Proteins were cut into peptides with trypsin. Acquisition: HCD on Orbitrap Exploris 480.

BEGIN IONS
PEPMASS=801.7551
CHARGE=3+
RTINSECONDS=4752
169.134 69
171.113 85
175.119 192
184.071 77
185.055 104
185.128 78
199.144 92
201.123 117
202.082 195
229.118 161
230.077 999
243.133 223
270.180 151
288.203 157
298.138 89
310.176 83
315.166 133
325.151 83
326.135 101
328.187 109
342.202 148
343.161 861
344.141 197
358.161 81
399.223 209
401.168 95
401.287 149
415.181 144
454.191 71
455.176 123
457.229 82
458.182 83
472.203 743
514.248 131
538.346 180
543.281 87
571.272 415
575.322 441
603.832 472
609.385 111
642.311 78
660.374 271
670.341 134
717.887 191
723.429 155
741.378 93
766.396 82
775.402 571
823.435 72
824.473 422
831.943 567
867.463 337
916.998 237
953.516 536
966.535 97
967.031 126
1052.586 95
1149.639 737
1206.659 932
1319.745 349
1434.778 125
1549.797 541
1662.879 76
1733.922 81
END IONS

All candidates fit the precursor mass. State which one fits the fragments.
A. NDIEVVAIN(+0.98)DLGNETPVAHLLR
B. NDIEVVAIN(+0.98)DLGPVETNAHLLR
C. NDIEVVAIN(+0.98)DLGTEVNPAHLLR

B fits best.

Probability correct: 99%
Peak assignments: internal VA = 171.113; y1 = 175.119; internal AI = 185.128; internal VV = 199.144; internal DI-CO = 201.123; a2 = 202.082; internal DI = 229.118; b2 = 230.077; internal IE = 243.133; internal VVA = 270.180; y2 = 288.203; internal EVV-H2O = 310.176; a3 = 315.166; b3-H2O = 325.151; b3-NH3 = 326.135; internal EVV = 328.187; internal IEV = 342.202; b3 = 343.161; internal DIE = 358.161; internal EVVA = 399.223; internal N(+0.98)DLG = 401.168; y3 = 401.287; internal AIN(+0.98)D = 415.181; b4-H2O = 454.191; b4-NH3 = 455.176; internal DIEV = 457.229; b4 = 472.203; y4 = 538.346; a5 = 543.281; b5 = 571.272; y10++ = 575.322; y11++ = 603.832; y5 = 609.385; y12++ = 660.374; b6 = 670.341; y13++ = 717.887; y6 = 723.429; b7 = 741.378; y14-H2O++ = 766.396; y14++ = 775.402; y15-NH3++ = 823.435; y7 = 824.473; y15++ = 831.943; y16++ = 867.463; y17++ = 916.998; y8 = 953.516; y18++ = 966.535; y18++ 13C = 967.031; y9 = 1052.586; y10 = 1149.639; y11 = 1206.659; y12 = 1319.745; y13 = 1434.778; y14 = 1549.797; y15 = 1662.879; y16 = 1733.922